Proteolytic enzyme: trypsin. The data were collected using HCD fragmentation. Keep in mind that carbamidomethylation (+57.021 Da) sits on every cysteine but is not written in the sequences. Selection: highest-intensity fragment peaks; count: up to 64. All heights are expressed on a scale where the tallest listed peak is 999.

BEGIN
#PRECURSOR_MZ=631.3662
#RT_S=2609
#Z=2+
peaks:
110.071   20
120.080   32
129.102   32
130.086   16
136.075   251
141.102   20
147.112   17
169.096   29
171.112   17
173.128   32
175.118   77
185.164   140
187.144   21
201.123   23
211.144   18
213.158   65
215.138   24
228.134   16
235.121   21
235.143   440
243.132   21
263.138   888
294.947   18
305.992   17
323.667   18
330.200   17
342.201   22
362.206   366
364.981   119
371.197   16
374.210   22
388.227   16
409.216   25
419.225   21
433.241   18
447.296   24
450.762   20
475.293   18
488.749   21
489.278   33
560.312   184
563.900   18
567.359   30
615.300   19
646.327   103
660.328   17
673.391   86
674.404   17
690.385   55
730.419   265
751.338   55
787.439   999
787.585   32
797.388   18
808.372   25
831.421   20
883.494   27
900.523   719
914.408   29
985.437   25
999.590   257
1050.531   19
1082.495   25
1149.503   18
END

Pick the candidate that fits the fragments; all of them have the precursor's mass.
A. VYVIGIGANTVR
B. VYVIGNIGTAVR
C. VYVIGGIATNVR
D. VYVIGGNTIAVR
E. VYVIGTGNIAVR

C, peptide VYVIGGIATNVR.

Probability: 0.99
Identified fragments: imm. Y (136.075), internal-IG (171.112), y1 (175.118), internal-VI-CO (185.164), internal-VI (213.158), internal-IGG (228.134), a2 (235.143), b2 (263.138), b3 (362.206), y3-NH3 (371.197), y3 (388.227), internal-YVIG (433.241), a4 (447.296), y9^2 (450.762), b4 (475.293), y4 (489.278), y5 (560.312), y6 (673.391), y7 (730.419), y8 (787.439), y9-NH3 (883.494), y9 (900.523), y10 (999.590)